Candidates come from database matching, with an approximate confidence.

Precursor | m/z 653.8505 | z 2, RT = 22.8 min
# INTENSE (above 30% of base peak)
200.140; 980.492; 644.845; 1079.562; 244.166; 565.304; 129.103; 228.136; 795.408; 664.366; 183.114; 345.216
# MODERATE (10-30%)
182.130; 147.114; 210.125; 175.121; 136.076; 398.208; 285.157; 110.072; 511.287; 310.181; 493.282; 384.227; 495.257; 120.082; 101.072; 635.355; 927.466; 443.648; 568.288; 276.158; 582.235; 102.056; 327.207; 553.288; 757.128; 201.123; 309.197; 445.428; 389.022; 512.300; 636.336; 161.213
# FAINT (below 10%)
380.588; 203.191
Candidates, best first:
#1 QVVGQMVGYTPK, very strong
Modifications: none
Calculated monoisotopic mass: 1305.6751 Da
Precursor mass error: +8.7 ppm
Explained intensity: 72%
Bond coverage: 9 of 11
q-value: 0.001
Protein: Thioredoxin (SAMN02745219_02270, A0A1M6ICE5)
Cleavage: one end was not made by the enzyme
Order not shown by the fragments: Q1-V2, G8-Y9
Labelled peaks: 147.114 [y1], 244.166 [y2], 345.216 [y3], 565.304 [y5], 664.366 [y6], 795.408 [y7], 398.208 [y7^2+], 980.492 [y9], 1079.562 [y10], 228.136 [b2], 327.207 [b3], 384.227 [b4], 129.103 [y1-H2O], 210.125 [b2-H2O], 309.197 [b3-H2O], 310.181 [b3-NH3], 495.257 [b5-NH3], 101.072 [a1], 200.140 [a2], 644.845 [parent-H2O^2+], 285.157 [internal-VGQ], 136.076 [imm. Y]

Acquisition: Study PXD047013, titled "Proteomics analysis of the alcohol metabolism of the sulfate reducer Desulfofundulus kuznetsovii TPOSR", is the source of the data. Taxon: Desulfofundulus sp. TPOSR. Sample conditions: strain: TPOSR (DSM 110707); genome: GCF_011393055.1; material: cells; treatment: lactate (20 mM) as electron donor; time: mid-exponential phase. The digest was prepared with trypsin. Instrument used: Orbitrap Exploris 480. Fragmentation used: HCD.